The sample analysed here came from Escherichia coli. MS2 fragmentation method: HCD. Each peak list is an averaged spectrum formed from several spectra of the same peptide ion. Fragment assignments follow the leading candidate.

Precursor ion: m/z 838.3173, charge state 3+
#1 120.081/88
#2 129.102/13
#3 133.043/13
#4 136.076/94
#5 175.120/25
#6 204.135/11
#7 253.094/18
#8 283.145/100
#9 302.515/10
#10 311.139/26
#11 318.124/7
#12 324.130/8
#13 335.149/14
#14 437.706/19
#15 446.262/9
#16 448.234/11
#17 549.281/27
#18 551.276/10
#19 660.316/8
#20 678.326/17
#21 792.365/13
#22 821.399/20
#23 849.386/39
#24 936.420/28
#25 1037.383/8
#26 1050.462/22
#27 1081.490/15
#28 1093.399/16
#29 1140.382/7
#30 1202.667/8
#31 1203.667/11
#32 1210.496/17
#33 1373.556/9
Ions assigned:
  175.120 y1 +R
  335.149 y2 +C[Carbamidomethyl]
  448.234 y3 +L
  549.281 y4 +T
  678.326 y5 +E
  792.365 y6 +N
  849.386 y7 +G
  936.420 y8 +S
  1050.462 y9 +N
  1210.496 y10 +C[Carbamidomethyl]
  1373.556 y11 +Y
  1037.383 y17^2+
  311.139 b2 +FY
  1140.382 b9
  318.124 y2-NH3
  660.316 y5-H2O
  1093.399 y18-NH3^2+
  283.145 a2
  120.081 Imm-F
  133.043 Imm-C(cam)
  136.076 Imm-Y
Best hit: FYEGC[Carbamidomethyl]GHC[Carbamidomethyl]EYC[Carbamidomethyl]NSGNETLC[Carbamidomethyl]R
Confidence: confident
Monoisotopic mass: 2511.9300 Da | Backbone bonds with an ion: 13 of 19 | Species: Escherichia coli